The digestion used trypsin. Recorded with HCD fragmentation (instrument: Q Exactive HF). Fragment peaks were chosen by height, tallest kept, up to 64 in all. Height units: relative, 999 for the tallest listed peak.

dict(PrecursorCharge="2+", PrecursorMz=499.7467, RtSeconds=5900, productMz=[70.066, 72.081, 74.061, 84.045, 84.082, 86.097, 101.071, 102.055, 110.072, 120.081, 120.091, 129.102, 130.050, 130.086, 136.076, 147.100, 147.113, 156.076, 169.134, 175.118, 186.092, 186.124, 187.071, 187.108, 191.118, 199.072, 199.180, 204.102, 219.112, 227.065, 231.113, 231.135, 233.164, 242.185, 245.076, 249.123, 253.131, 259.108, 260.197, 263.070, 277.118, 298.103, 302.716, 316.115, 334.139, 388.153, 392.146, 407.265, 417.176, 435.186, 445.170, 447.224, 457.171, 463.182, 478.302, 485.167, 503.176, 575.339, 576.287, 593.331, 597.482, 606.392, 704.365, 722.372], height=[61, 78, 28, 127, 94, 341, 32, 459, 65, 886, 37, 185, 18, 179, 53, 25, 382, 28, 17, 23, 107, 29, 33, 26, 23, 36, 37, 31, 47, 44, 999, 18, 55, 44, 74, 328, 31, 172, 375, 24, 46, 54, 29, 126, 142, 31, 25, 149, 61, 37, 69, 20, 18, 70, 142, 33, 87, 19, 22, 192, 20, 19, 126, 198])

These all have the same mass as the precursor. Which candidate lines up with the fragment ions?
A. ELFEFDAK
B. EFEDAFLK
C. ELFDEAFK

Answer B: EFEDAFLK.

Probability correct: 99%
Ions assigned: 147.113 y1, 260.197 y2, 407.265 y3, 478.302 y4, 593.331 y5, 722.372 y6, 277.118 b2, 129.102 y1-H2O, 130.086 y1-NH3, 242.185 y2-H2O, 704.365 y6-H2O, 259.108 b2-H2O, 388.153 b3-H2O, 503.176 b4-H2O, 102.055 a1, 249.123 a2, 187.071 int(DA), 191.118 int(AF-CO), 219.112 int(AF), 227.065 int(ED-H2O), 245.076 int(ED), 298.103 int(EDA-H2O), 316.115 int(EDA), 334.139 int(DAF), 392.146 int(FED), 447.224 int(DAFL), 463.182 int(FEDA), 84.045 imm(E-H2O), 84.082 imm(K-NH3), 86.097 imm(L/I), 120.081 imm(F)